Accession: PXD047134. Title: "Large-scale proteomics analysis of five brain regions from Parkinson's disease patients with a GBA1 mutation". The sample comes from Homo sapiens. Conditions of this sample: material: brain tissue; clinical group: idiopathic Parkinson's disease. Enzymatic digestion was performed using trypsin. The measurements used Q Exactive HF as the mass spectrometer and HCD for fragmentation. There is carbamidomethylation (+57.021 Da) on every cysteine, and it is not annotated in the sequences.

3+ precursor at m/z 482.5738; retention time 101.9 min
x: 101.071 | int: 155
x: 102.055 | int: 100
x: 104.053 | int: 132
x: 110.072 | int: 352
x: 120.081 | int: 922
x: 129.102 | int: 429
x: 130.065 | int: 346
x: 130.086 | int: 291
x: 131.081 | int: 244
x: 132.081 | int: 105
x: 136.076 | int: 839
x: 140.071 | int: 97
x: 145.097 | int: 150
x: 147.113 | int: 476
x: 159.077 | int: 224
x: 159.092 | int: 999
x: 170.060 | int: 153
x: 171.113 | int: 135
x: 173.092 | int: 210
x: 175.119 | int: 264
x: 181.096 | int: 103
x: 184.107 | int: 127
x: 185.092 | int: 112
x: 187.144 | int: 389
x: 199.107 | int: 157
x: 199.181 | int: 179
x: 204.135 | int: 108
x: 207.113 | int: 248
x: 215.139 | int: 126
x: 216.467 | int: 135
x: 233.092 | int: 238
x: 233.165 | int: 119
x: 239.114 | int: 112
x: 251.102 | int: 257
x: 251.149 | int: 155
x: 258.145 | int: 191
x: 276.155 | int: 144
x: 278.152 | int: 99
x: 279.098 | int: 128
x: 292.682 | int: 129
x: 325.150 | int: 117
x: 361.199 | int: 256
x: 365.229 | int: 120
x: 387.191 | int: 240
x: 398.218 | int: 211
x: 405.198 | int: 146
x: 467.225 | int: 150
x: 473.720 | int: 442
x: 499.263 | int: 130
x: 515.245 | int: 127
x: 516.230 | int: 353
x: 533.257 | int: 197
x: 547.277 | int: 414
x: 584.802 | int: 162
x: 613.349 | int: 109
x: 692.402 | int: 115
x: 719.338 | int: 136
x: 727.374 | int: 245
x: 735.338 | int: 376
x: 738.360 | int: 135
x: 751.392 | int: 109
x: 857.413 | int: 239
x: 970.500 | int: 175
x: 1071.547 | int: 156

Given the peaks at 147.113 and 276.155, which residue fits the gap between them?
Gap 129.042: glutamate (E), residue mass 129.043.

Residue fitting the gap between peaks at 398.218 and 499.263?
Gap of 101.045 observed, consistent with residue mass 101.048 for threonine (T).

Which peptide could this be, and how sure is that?
FLHTLDWQEEK (0.99)

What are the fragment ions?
{"Q immonium": 101.071, "E immonium": 102.055, "H immonium": 110.072, "F immonium": 120.081, "y1-H2O": 129.102, "y1-NH3": 130.086, "y1": 147.113, "W immonium": 159.092, "a2": 233.165, "y2-H2O": 258.145, "y2": 276.155, "y3-H2O": 387.191, "b3": 398.218, "y3": 405.198, "int. HTLD": 467.225, "b4": 499.263, "y4-H2O": 515.245, "y4-NH3": 516.230, "y4": 533.257, "y5": 719.338, "b6": 727.374}
Probable co-eluting peptide: YDPTIEDFYRK, 3+, precursor 482.90. Ions: b2 279.098, y4 613.349, y6 857.413, y7 970.500, y8 1071.547